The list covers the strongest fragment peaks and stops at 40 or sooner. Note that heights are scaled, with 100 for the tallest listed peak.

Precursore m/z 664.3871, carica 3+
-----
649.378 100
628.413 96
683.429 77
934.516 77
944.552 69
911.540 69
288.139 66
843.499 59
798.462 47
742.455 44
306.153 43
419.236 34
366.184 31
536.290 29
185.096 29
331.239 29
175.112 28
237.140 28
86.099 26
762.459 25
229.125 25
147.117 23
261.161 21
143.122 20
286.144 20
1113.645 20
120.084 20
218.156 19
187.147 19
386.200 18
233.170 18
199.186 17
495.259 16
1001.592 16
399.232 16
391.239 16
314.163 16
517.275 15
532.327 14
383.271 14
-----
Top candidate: VHELGLLDGITTNPSIIAK, probability 99%
Calculated mass: 1990.1099 Da
Mass error: +14.8 ppm
Bonds covered: 13 of 18
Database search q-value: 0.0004
Neutral mass: 1990.139 Da
Order not fixed by the main ion series: V1-H2, L4-G5, D8-G9, P14-I16
Fragment annotation:
b6 649.378
y6 628.413
b9 934.516
y9 944.552
y8 843.499
y7 742.455
b3 366.184
b5 536.290
int(PS) 185.096
y3 331.239
b2 237.140
imm. L/I 86.099
b7 762.459
int(LD) 229.125
y1 147.117
int(LDG) 286.144
y2 218.156
int(GLLD) 399.232

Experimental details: Sample conditions: organism: Leptospira biflexa; strain: serovar Patoc strain Patoc 1 (Paris); fraction: gel section 9. Cleaved with trypsin. The mass spectrometer used for acquisition was Q Exactive.